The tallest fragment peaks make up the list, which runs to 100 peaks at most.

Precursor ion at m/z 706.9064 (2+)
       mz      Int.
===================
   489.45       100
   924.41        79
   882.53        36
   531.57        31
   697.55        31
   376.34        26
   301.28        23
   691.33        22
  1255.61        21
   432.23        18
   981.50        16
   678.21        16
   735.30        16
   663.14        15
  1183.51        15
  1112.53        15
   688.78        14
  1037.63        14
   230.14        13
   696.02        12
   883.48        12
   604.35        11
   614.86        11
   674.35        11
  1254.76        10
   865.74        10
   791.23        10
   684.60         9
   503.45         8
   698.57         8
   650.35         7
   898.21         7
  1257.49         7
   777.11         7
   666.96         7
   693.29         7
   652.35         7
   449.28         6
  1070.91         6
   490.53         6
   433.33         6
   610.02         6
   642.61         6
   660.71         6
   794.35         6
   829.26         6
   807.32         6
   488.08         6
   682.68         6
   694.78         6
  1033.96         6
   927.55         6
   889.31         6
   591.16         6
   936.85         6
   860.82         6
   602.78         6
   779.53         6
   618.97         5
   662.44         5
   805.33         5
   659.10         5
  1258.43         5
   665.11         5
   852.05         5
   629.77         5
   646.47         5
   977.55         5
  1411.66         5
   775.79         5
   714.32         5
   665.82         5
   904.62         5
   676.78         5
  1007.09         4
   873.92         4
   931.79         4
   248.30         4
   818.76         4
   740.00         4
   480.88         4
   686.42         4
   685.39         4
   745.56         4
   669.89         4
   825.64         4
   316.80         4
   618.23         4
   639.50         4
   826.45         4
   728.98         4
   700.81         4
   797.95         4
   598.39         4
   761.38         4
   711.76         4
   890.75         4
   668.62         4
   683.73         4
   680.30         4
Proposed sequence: [TMT6plex]-AMVFMDIK[TMT6plex] - 99%
Mods: a TMT 6/10/11-plex tag on the N-terminus and a TMT 6/10/11-plex tag on K8
Calculated monoisotopic mass: 1411.7973 Da
Error: +0.7 ppm
Intensity explained: 48%
Protein match: Intermembrane lipid transfer protein VPS13A (Vps13a, Q5H8C4)
Residues: 751-758
Protein's organism: Mus musculus
Observed mass: 1411.798 Da
Order not shown by the fragments: none
Annotated peaks: y2 489.45, b6 924.41, y5 882.53, b3 531.57, parent-H2O^2+ 697.55, y1 376.34, b1 301.28, b2 432.23, y6 981.50, b4 678.21, y4 735.30, y7 1112.53, b7 1037.63, y5 13C 883.48, y3 604.35, b5-H2O 791.23, a3 503.45, y2 13C 490.53, b2 13C 433.33

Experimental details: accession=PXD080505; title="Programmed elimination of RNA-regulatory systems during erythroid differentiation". Organisms in this study: Homo sapiens and Mus musculus. The study asks how the CTLH (GID) ubiquitin ligase complex, directed by YPEL5, eliminates RNA-regulatory proteins during late erythropoiesis. These runs are the 12 basic reversed-phase fractions of one TMT-multiplexed proteomics experiment on sorted blood reticulocytes, apparently comparing mice deficient in UBE2H or MAEA (CTLH pathway components) with controls. Sorted reticulocytes lysed in urea, reduced/alkylated, chloroform-methanol precipitated, Trypsin/LysC digested, TMT labeled, pooled, basic pH reversed-phase fractionated (12 fractions), nanoLC on Accucore C18, Orbitrap Lumos/Ascend with FAIMS in SPS-MS3 mode. Experimental condition: material: sorted blood reticulocytes; method: TMT multiplexed, SPS-MS3 with FAIMS; fraction: BPRP fraction 06. Peptides were generated by digestion with trypsin. Precursors were fragmented using CID. Fragment masses are of low resolution, good to about 0.5 m/z.